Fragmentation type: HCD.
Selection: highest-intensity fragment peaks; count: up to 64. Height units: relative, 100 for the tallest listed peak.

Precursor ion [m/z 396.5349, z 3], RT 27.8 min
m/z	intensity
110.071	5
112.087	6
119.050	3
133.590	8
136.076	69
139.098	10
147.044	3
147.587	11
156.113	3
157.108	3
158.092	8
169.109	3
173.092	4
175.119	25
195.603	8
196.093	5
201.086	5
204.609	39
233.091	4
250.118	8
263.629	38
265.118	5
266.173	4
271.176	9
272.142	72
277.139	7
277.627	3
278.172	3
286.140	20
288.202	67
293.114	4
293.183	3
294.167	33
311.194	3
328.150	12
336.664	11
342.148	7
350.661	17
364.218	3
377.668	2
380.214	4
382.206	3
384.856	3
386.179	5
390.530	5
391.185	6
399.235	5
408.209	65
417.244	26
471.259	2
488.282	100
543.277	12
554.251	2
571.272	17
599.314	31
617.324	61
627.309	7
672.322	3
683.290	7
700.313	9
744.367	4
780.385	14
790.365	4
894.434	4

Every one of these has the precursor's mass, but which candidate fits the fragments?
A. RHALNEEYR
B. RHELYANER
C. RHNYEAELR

Option C: RHNYEAELR. Series b and y, matched ions: 4 for A, 4 for B and 16 for C.

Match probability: 0.99
Annotated peaks:
immonium H: 110.071
immonium R-NH3: 112.087
immonium Y: 136.076
b2^2: 147.587
y1-H2O: 157.108
y1-NH3: 158.092
int EA-CO: 173.092
y1: 175.119
b3-H2O^2: 195.603
b3-NH3^2: 196.093
int EA: 201.086
b3^2: 204.609
int YE-CO: 265.118
a2: 266.173
y2-NH3: 271.176
b2-NH3: 277.139
b4-NH3^2: 277.627
b4^2: 286.140
y2: 288.202
int YE: 293.114
b2: 294.167
b5-NH3^2: 342.148
b5^2: 350.661
b6-NH3^2: 377.668
a3: 380.214
b6^2: 386.179
precursor-H2O^3: 390.530
b3-NH3: 391.185
y3-H2O: 399.235
b3: 408.209
y3: 417.244
y4-NH3: 471.259
y4: 488.282
a4: 543.277
b4-NH3: 554.251
b4: 571.272
y5-H2O: 599.314
y5: 617.324
a5: 672.322
b5-NH3: 683.290
b5: 700.313
y6: 780.385
y7: 894.434